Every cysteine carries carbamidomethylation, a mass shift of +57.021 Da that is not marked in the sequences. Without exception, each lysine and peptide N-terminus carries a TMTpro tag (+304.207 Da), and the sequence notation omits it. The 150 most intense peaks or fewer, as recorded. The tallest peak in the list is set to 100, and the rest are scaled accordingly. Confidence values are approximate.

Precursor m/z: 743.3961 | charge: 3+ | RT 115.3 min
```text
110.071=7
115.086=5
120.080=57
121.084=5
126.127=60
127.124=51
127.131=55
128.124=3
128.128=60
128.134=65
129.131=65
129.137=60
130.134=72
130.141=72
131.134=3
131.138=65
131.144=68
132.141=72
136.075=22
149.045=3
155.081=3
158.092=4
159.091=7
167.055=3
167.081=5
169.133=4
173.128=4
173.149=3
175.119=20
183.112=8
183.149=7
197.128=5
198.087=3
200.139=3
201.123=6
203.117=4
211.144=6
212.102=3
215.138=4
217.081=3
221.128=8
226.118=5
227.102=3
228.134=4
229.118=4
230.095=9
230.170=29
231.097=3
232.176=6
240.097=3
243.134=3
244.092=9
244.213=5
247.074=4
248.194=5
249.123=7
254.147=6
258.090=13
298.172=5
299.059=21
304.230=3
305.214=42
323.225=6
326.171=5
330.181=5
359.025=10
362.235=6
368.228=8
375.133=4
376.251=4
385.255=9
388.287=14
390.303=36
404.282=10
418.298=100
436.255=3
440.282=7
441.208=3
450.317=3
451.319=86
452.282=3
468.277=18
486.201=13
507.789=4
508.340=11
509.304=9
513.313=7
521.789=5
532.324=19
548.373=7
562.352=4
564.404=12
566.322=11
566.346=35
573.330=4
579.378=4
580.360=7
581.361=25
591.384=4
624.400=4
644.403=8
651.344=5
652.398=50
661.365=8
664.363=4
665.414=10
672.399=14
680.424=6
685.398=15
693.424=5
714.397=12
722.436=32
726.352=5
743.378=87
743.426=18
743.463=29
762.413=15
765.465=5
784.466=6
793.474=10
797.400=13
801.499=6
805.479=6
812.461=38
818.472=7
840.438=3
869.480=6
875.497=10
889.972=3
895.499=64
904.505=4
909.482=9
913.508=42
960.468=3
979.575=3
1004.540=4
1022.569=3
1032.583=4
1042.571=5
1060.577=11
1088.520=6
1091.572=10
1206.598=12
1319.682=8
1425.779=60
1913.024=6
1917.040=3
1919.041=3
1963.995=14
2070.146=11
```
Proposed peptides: {"YIAPCLDSELTEFPLR": "very likely, 90%"}
Formula: C95[13C]7H159N21[15N]2O30S | Calculated mass: 2227.1519 Da | Precursor mass error: +6.5 ppm | Matched intensity: 48% | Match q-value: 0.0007 | From protein: SPARC (Sparc, P07214) | Protein positions: 150-165
Identified fragments: {"175.12": "y1 +R", "385.26": "y3 +PL", "532.32": "y4 +F", "661.37": "y5 +E", "762.41": "y6 +T", "875.50": "y7 +L", "1004.54": "y8 +E", "1091.57": "y9 +S", "1206.60": "y10 +D", "1319.68": "y11 +L", "468.28": "b1 +Y", "581.36": "b2 +I", "652.40": "b3 +A", "909.48": "b5 +PC", "1022.57": "b6 +L", "158.09": "y1-NH3", "368.23": "y3-NH3", "651.34": "y11-H2O++", "440.28": "a1", "624.40": "a3", "486.20": "internal PCLD", "120.08": "imm F", "136.08": "imm Y", "305.21": "whole tag", "126.13": "reporter ion", "127.12": "reporter ion", "127.13": "reporter ion", "128.12": "reporter ion", "128.13": "reporter ion", "128.13": "reporter ion", "129.13": "reporter ion", "129.14": "reporter ion", "130.13": "reporter ion", "130.14": "reporter ion", "131.13": "reporter ion", "131.14": "reporter ion", "131.14": "reporter ion", "132.14": "reporter ion", "121.08": "imm F iso1"}

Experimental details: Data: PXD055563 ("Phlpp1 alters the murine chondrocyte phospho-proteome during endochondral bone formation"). The origin of the sample is Mus musculus. Enzymatic digestion was performed using trypsin. Measured on Orbitrap Fusion Lumos.